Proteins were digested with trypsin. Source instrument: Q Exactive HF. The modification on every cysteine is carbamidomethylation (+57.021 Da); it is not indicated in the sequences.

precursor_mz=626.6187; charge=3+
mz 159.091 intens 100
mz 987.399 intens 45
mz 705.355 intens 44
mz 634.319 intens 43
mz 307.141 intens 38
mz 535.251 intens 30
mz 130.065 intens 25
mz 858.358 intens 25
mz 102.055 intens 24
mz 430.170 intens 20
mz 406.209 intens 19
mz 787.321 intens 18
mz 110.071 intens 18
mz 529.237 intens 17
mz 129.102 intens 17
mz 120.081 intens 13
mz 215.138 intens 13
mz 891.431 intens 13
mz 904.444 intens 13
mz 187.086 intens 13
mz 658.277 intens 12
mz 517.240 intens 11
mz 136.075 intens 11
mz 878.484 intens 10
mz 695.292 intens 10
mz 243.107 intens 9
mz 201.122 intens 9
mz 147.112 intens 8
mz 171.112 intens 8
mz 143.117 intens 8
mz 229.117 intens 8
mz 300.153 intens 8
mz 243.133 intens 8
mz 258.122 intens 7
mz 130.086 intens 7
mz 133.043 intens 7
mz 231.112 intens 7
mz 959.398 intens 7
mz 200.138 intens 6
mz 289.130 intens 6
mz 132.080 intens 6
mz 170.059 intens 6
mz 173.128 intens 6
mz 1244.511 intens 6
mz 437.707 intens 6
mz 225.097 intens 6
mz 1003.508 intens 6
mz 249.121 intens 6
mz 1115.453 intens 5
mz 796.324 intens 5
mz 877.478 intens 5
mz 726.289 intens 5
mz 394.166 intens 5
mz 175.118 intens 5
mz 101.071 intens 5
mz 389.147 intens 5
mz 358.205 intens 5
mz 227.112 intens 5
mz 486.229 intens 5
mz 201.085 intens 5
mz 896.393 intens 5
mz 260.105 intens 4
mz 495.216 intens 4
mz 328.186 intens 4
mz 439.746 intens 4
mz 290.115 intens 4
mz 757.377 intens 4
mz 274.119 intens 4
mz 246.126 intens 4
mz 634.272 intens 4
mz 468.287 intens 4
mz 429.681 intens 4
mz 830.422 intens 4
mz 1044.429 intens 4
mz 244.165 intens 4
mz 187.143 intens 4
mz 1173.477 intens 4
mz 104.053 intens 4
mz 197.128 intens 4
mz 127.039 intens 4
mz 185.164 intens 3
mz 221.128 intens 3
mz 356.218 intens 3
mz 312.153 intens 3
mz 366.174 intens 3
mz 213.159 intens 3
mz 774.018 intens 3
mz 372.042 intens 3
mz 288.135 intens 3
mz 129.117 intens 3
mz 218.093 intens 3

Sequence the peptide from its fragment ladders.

A neutral mass of 1876.834 Da follows from the precursor at m/z 626.6187 with charge 3+.

Take water plus a proton (19.018) as the start and read the y series from the C-terminus:
y1 147.112: +128.094 = K
y2 307.141: +160.029 = C(+57.02)
y3 406.209: +99.068 = V
y4 535.251: +129.042 = E
y5 634.319: +99.068 = V
y6 705.355: +71.036 = A
y7 891.431: +186.076 = W
Subtracting the last y ion from MH+: 986.41 = a gap that this step does not resolve

b series | from N-terminus | start H+ (1.007):
b? 430.170: +429.163 = a gap that this step does not resolve
b? 529.237: +99.067 = V
b? 658.277: +129.040 = E
b? 787.321: +129.044 = E
b? 858.358: +71.037 = A
b? 987.399: +129.041 = E
b? 1173.477: +186.078 = W
b? 1244.511: +71.034 = A

From these steps alone: <gap 429.163>VEEAEWAVEVCK.

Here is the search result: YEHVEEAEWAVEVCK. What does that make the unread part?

The gap of 429.163 is YEH, calculated 429.165.
Peptide mass: 1876.830 Da (calculated).

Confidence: very high, 99%
Peak annotations:
imm E	102.055
imm H	110.071
y(1)-H2O	129.102
y(1)-NH3	130.086
imm C(cam)	133.043
imm Y	136.075
int AV-CO	143.117
y(1)	147.112
imm W	159.091
int AV	171.112
int EA	201.085
int VE-CO	201.122
int VE	229.117
int WA	258.122
int VC	260.105
y(2)-H2O	289.130
y(2)-NH3	290.115
int AVE	300.153
y(2)	307.141
int VEV	328.186
int EHV	366.174
int EVC	389.147
b(6)^2	394.166
y(3)	406.209
b(7)^2	429.681
b(3)	430.170
y(7)-NH3^2	437.707
int EWAV	486.229
int EHVE	495.216
y(4)-H2O	517.240
b(4)	529.237
y(4)	535.251
y(5)	634.319
b(5)	658.277
y(6)	705.355
b(6)	787.321
b(7)	858.358
y(7)	891.431
a(8)	959.398
b(8)	987.399
b(9)	1173.477
b(10)	1244.511